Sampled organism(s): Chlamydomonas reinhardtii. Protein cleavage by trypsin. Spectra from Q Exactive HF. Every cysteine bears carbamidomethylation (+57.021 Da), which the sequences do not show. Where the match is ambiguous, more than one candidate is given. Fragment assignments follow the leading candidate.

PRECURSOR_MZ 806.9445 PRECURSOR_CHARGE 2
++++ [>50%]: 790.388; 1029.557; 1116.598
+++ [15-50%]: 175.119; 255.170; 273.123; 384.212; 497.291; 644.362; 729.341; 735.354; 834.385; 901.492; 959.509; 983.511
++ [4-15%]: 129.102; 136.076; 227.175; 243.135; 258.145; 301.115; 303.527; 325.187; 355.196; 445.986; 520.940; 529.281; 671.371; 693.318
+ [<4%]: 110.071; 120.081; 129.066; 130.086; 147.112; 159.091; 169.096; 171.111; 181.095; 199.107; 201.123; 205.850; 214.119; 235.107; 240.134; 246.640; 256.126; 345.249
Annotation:
- 147.112: y1 +K
- 644.362: y6
- 901.492: y8 +KE
- 1029.557: y10 +GA
- 1116.598: y11 +S
- 255.170: b2 +(fo)-LL
- 384.212: b3 +E
- 497.291: b4 +L
- 129.102: y1-18
- 130.086: y1-17
- 258.145: y2-18
- 227.175: a2
- 129.066: internal GA
- 201.123: internal LS
- 243.135: internal LE
- 355.196: internal KEP
ID: (fo)-LLELSGAKEPSALEK (85%)
Modifications: formylation on the N-terminus | Calculated monoisotopic mass: 1611.8720 Da | From protein: Uncharacterized protein (CHLRE_13g562850v5, A8HR79) | Residues: 185-199 | Taxon: Chlamydomonas reinhardtii | Stretches of unproven order: L1-L2, G6-A7, K8-E9, P10-E14